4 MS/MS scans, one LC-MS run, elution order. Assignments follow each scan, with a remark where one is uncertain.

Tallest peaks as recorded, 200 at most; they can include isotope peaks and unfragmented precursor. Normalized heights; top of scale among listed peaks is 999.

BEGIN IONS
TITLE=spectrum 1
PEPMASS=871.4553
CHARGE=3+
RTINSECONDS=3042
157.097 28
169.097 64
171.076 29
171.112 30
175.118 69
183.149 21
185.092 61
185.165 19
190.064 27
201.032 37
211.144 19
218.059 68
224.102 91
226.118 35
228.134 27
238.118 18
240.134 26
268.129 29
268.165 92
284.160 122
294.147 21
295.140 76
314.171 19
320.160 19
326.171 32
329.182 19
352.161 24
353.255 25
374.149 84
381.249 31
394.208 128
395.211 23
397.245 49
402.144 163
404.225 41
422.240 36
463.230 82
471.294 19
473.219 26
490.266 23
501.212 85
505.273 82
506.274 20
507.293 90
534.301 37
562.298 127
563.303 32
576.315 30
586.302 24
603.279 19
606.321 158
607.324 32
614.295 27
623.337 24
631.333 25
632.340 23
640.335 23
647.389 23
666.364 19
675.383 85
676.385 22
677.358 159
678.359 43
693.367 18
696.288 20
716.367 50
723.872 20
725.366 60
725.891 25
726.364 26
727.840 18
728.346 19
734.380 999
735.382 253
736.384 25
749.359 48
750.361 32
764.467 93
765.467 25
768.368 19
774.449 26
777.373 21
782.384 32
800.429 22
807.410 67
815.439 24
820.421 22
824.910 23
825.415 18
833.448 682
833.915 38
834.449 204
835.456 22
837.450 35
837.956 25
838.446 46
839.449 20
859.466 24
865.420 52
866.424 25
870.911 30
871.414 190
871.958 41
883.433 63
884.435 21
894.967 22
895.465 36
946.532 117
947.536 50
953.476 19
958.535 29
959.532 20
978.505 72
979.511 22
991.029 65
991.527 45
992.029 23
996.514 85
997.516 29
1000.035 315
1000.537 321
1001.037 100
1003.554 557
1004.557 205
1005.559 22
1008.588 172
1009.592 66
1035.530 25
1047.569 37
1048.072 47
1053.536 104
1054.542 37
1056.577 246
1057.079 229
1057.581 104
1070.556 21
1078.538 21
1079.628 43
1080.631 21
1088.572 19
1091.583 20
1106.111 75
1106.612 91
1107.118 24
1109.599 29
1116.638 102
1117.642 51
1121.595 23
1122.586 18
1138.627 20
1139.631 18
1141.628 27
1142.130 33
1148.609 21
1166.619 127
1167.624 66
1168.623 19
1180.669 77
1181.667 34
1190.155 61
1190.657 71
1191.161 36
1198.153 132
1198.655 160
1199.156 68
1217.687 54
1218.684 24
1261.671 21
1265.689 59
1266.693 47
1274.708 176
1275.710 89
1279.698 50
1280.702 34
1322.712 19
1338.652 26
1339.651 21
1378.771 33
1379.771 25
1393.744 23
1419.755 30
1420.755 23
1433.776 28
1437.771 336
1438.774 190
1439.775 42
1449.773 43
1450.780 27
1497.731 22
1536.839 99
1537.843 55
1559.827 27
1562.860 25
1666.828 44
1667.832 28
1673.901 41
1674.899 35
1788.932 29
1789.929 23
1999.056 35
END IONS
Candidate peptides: {"GC[Carbamidomethyl]P[Oxidation]AVLPIDHVYGTLGIVGATTTQR": "90%"}
Modifications: carbamidomethylation on C2 and oxidation on P3 | Intensity explained: 68% | Source protein: Periostin (POSTN, Q15063)
Annotated peaks:
157.097 internal VG
171.112 internal AV
175.118 y1
183.149 internal LP-CO
185.092 internal P[Oxidation]A
190.064 a2
211.144 internal LP
218.059 b2
228.134 internal VGA
284.160 internal P[Oxidation]AV
320.160 internal VYG
326.171 internal PID
329.182 internal GTLG
352.161 internal DHV
374.149 a4
381.249 internal AVLP
397.245 internal P[Oxidation]AVL
402.144 b4
404.225 y3
463.230 internal PIDH
473.219 a5
501.212 b5
505.273 y4
506.274 y4 isotope
562.298 internal PIDHV
563.303 internal PIDHV isotope
586.302 a6
606.321 y5
607.324 y5 isotope
614.295 b6
677.358 y6
678.359 y6 isotope
716.367 y7-H2O
725.366 internal PIDHVY
726.364 internal PIDHVY isotope
734.380 y7
735.382 y7 isotope
736.384 y7 2nd isotope
815.439 y8-H2O
824.910 b16-H2O++
825.415 b16-H2O++ isotope
833.448 y8
833.915 b16++
834.449 y8 isotope
835.456 y8 2nd isotope
837.450 y16++
837.956 y16++ isotope
894.967 y17++
895.465 y17++ isotope
946.532 y9
947.536 y9 isotope
991.029 y19-H2O++
991.527 y19-H2O++ isotope
992.029 y19-H2O++ 2nd isotope
1000.035 y19++
1000.537 y19++ isotope
1001.037 y19++ 2nd isotope
1003.554 y10
1004.557 y10 isotope
1005.559 y10 2nd isotope
1047.569 y20-H2O++
1048.072 y20-H2O++ isotope
1056.577 y20++
1057.079 y20++ isotope
1057.581 y20++ 2nd isotope
1106.111 y21++
1106.612 y21++ isotope
1107.118 y21++ 2nd isotope
1116.638 y11
1117.642 y11 isotope
1141.628 y22++
1142.130 y22++ isotope
1198.153 y23++
1198.655 y23++ isotope
1199.156 y23++ 2nd isotope
1217.687 y12
1218.684 y12 isotope
1274.708 y13
1275.710 y13 isotope
1338.652 b12
1339.651 b12 isotope
1419.755 y14-H2O
1420.755 y14-H2O isotope
1437.771 y14
1438.774 y14 isotope
1439.775 y14 2nd isotope
1536.839 y15
1537.843 y15 isotope
1666.828 b16
1667.832 b16 isotope
1673.901 y16
1674.899 y16 isotope
1788.932 y17
1789.929 y17 isotope
1999.056 y19

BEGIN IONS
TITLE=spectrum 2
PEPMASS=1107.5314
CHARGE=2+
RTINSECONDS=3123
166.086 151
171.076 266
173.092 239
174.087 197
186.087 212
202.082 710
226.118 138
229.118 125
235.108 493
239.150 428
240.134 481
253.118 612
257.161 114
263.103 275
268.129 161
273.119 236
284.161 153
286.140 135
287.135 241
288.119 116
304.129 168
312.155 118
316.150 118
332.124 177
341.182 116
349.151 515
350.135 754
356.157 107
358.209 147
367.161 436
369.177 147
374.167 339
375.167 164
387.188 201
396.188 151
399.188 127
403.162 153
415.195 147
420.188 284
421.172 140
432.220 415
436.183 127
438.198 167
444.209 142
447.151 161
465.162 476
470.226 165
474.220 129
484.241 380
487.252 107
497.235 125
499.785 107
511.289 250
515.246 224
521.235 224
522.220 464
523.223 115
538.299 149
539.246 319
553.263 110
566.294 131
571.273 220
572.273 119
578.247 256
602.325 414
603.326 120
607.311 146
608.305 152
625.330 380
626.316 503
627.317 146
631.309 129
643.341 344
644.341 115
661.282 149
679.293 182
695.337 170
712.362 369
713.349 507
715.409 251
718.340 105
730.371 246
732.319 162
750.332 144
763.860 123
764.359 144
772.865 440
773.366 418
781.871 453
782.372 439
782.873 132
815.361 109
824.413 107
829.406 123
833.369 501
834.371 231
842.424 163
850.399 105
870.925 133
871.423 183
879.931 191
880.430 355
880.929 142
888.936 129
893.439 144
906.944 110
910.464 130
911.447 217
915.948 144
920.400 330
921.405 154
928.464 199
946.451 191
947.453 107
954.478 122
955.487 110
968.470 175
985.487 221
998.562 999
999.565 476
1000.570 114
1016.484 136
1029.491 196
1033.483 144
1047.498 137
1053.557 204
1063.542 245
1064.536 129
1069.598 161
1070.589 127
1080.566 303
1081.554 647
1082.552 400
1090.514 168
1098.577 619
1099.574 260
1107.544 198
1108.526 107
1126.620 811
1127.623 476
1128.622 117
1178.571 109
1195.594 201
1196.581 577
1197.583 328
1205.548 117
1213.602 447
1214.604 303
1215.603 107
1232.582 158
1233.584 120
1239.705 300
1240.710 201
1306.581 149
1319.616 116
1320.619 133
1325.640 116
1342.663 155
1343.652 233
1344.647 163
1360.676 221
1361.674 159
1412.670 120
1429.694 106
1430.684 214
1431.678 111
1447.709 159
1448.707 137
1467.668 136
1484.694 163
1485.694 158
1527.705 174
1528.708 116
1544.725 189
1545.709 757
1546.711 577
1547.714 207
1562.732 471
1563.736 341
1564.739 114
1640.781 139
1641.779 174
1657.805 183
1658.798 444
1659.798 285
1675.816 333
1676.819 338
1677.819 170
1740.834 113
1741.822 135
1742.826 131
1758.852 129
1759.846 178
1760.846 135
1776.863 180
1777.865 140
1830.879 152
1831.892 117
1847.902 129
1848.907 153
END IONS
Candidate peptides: {"QKTGLDSPTGIDFSDITANSF": "99%"}
Modifications: none | Intensity explained: 63% | Source protein: Fibronectin (FN1, P02751)
Annotated peaks:
166.086 y1
173.092 internal TA
174.087 internal NS-CO
186.087 internal AN
202.082 internal NS
229.118 internal LD
235.108 y2-H2O
239.150 b2-H2O
240.134 b2-NH3
253.118 y2
257.161 b2
263.103 internal DF
273.119 internal ANS
286.140 internal GLD
287.135 internal TAN
316.150 internal LDS
341.182 b3-NH3
349.151 y3-H2O
350.135 y3-NH3
358.209 b3
367.161 y3
374.167 internal TANS
375.167 internal TANS isotope
387.188 internal TGLD
420.188 y4-H2O
421.172 y4-NH3
438.198 y4
465.162 internal DFSD
484.241 b10-H2O++
511.289 b5-NH3
521.235 y5-H2O
522.220 y5-NH3
523.223 y5-NH3 isotope
539.246 y5
607.311 b12++
625.330 b6-H2O
626.316 b6-NH3
627.317 b6-NH3 isotope
631.309 internal PTGIDF
643.341 b6
644.341 b6 isotope
712.362 b7-H2O
713.349 b7-NH3
730.371 b7
750.332 y7-NH3
772.865 b15-H2O++
773.366 b15-H2O++ isotope
781.871 b15++
782.372 b15++ isotope
782.873 b15++ 2nd isotope
829.406 b16-H2O++
879.931 b17-H2O++
880.430 b17-NH3++
880.929 b17-NH3++ isotope
888.936 b17++
910.464 b9-H2O
911.447 b9-NH3
915.948 b18-NH3++
968.470 b10-NH3
985.487 b10
1016.484 b20-NH3++
1070.589 a11
1080.566 b11-H2O
1081.554 b11-NH3
1082.552 b11-NH3 isotope
1098.577 b11
1099.574 b11 isotope
1195.594 b12-H2O
1196.581 b12-NH3
1197.583 b12-NH3 isotope
1213.602 b12
1214.604 b12 isotope
1215.603 b12 2nd isotope
1342.663 b13-H2O
1343.652 b13-NH3
1344.647 b13-NH3 isotope
1360.676 b13
1361.674 b13 isotope
1429.694 b14-H2O
1430.684 b14-NH3
1431.678 b14-NH3 isotope
1447.709 b14
1448.707 b14 isotope
1467.668 y14-NH3
1484.694 y14
1485.694 y14 isotope
1544.725 b15-H2O
1545.709 b15-NH3
1546.711 b15-NH3 isotope
1547.714 b15-NH3 2nd isotope
1562.732 b15
1563.736 b15 isotope
1564.739 b15 2nd isotope
1657.805 b16-H2O
1658.798 b16-NH3
1659.798 b16-NH3 isotope
1675.816 b16
1676.819 b16 isotope
1677.819 b16 2nd isotope
1758.852 b17-H2O
1759.846 b17-NH3
1760.846 b17-NH3 isotope
1776.863 b17
1777.865 b17 isotope
1830.879 b18-NH3
1831.892 b18-NH3 isotope
1847.902 b18
1848.907 b18 isotope

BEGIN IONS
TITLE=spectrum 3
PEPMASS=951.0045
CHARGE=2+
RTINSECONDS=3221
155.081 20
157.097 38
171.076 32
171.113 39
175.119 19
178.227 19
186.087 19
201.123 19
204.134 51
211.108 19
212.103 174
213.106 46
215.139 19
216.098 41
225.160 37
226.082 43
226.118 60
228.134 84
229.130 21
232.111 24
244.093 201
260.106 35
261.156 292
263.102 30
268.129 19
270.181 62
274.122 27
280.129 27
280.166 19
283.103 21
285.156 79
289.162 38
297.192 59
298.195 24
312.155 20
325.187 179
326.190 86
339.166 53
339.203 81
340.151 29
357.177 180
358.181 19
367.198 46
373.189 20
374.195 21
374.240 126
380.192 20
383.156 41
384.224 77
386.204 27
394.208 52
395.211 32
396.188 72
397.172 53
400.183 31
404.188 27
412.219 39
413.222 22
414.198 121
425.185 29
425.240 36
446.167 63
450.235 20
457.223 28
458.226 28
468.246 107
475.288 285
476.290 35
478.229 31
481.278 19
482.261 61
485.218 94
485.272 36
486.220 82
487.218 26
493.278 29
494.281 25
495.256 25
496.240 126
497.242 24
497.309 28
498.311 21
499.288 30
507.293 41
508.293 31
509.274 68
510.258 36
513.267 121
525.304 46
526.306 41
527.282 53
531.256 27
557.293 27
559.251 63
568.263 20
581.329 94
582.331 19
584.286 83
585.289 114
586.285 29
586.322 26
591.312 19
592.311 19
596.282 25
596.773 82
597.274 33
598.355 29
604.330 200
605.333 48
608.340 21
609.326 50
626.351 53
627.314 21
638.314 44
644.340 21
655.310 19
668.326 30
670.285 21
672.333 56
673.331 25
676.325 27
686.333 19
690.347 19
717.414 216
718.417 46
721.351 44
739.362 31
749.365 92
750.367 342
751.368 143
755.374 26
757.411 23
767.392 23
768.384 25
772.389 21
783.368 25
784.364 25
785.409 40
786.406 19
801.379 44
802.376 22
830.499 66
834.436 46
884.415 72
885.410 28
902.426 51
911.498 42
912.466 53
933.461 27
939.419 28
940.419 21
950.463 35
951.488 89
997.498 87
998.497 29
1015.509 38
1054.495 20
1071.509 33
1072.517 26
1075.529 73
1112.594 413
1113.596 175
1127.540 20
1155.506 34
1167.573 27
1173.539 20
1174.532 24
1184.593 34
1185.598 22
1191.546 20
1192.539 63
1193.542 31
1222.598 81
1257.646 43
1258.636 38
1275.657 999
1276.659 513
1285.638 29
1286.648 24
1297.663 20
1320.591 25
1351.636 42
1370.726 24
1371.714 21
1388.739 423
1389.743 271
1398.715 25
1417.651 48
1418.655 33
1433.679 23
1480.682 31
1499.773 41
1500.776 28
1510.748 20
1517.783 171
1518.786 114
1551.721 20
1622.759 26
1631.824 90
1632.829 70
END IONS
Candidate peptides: {"VGLNELYN[Ammonia-loss]GQILETIGGK": "45%", "VGLNELYNGQ[Ammonia-loss]ILETIGGK": "30%"}
Annotated peaks (best match):
157.097 b2
171.113 internal GL
186.087 internal GQ
204.134 y2
215.139 internal TI
216.098 internal NE-CO
226.082 internal NE-H2O
228.134 internal LN
244.093 internal NE
261.156 y3
270.181 b3
283.103 internal N[Ammonia-loss]GQ
285.156 internal GLN
339.166 internal LNE-H2O
357.177 internal LNE
358.181 internal LNE isotope
367.198 b4-NH3
374.240 y4
384.224 b4
396.188 internal N[Ammonia-loss]GQI
414.198 internal GLNE
446.167 internal YN[Ammonia-loss]GQ
475.288 y5
476.290 y5 isotope
485.272 a5
495.256 b5-H2O
496.240 b5-NH3
497.242 b5-NH3 isotope
499.288 y10-H2O++
513.267 b5
586.322 y6-H2O
598.355 a6
604.330 y6
605.333 y6 isotope
608.340 b6-H2O
609.326 b6-NH3
626.351 b6
717.414 y7
718.417 y7 isotope
772.389 b7-NH3
830.499 y8
1071.509 b10
1072.517 b10 isotope
1112.594 y11
1113.596 y11 isotope
1167.573 b11-NH3
1184.593 b11
1185.598 b11 isotope
1257.646 y12-H2O
1275.657 y12
1276.659 y12 isotope
1370.726 y13-H2O
1388.739 y13
1389.743 y13 isotope
1499.773 y14-H2O
1500.776 y14-H2O isotope
1510.748 b14-NH3
1517.783 y14
1518.786 y14 isotope
1631.824 y15
1632.829 y15 isotope

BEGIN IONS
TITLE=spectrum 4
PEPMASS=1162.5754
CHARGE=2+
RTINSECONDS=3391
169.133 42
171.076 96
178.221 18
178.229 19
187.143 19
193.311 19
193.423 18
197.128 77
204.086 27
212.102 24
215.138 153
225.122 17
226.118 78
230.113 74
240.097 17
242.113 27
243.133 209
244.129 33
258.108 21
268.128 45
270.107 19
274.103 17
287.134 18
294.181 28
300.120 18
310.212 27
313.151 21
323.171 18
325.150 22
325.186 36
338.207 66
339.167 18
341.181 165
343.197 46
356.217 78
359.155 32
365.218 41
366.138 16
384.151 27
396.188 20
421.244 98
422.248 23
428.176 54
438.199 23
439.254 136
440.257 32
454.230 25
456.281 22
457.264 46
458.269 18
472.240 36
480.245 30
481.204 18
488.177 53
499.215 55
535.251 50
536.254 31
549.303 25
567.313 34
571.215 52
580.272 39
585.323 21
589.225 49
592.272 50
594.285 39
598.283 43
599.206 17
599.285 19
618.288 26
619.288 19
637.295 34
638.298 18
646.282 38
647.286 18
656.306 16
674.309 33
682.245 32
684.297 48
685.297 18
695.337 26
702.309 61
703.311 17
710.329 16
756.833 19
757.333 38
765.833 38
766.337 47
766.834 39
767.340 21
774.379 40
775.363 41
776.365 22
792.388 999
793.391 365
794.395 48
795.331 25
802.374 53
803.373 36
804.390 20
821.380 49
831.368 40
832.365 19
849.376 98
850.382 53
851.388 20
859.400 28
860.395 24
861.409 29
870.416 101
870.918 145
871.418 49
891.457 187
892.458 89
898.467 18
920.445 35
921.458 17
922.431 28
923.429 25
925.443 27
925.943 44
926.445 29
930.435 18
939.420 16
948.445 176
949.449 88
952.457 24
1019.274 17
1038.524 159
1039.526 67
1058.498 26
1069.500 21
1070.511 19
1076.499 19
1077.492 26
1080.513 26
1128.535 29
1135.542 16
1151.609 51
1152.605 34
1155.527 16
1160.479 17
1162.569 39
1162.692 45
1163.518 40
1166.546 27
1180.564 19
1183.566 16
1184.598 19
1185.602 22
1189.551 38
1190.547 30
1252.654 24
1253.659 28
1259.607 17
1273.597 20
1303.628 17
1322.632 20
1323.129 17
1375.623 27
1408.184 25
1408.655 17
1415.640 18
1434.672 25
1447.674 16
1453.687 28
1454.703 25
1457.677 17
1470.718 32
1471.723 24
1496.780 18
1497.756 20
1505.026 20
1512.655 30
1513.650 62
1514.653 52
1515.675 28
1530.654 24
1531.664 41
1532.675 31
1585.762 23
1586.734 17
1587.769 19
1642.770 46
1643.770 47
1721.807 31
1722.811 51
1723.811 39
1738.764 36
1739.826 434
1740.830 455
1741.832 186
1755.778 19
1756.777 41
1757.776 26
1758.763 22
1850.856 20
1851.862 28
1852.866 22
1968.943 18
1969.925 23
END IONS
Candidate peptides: {"ELLTQPGDW[Dioxidation]TLFVPTNDAFK": "90%"}
Modifications: dioxidation on W9 | Intensity explained: 60% | Source protein: Periostin (POSTN, Q15063)
Annotated peaks:
169.133 internal VP-CO
197.128 internal VP
212.102 internal TQ-H2O
215.138 a2
225.122 b2-H2O
226.118 internal QP
230.113 internal TQ
243.133 b2
270.107 internal PGD
294.181 y2
313.151 internal PTN
325.186 internal LTQ-H2O
338.207 b3-H2O
343.197 internal LTQ
356.217 b3
365.218 y3
428.176 internal PTND
439.254 b4-H2O
440.257 b4-H2O isotope
456.281 internal LLTQ
457.264 b4
458.269 b4 isotope
480.245 y4
488.177 internal PGDW[Dioxidation]
499.215 internal PTNDA
567.313 b5-H2O
580.272 internal W[Dioxidation]TLF
585.323 b5
589.225 internal PGDW[Dioxidation]T
594.285 y5
646.282 internal PTNDAF
647.286 internal PTNDAF isotope
695.337 y6
702.309 internal PGDW[Dioxidation]TL
703.311 internal PGDW[Dioxidation]TL isotope
774.379 y7-H2O
775.363 y7-NH3
776.365 y7-NH3 isotope
792.388 y7
793.391 y7 isotope
794.395 y7 2nd isotope
861.409 y15-H2O++
870.416 y15++
870.918 y15++ isotope
871.418 y15++ 2nd isotope
891.457 y8
892.458 y8 isotope
925.443 y16-H2O++
925.943 y16-H2O++ isotope
926.445 y16-H2O++ 2nd isotope
1038.524 y9
1039.526 y9 isotope
1151.609 y10
1152.605 y10 isotope
1155.527 b10-H2O
1162.569 precursor++
1252.654 y11
1253.659 y11 isotope
1453.687 y12-NH3
1470.718 y12
1471.723 y12 isotope
1585.762 y13
1642.770 y14
1643.770 y14 isotope
1721.807 y15-H2O
1722.811 y15-NH3
1723.811 y15-NH3 isotope
1739.826 y15
1740.830 y15 isotope
1741.832 y15 2nd isotope
1850.856 y16-NH3
1851.862 y16-NH3 isotope
1852.866 y16-NH3 2nd isotope
1968.943 y17

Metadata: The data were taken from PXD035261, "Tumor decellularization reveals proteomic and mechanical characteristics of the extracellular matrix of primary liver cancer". The origin of the sample is Homo sapiens. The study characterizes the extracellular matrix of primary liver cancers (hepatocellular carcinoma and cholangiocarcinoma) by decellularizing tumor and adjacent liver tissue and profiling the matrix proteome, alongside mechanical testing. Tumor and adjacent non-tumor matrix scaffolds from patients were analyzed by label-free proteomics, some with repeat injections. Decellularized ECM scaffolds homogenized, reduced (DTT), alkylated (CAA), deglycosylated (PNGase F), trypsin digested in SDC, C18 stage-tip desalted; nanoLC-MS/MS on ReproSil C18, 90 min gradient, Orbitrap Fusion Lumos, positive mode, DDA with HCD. Enzyme used for proteolysis: trypsin. Note that the data were acquired on Orbitrap Fusion Lumos with HCD fragmentation.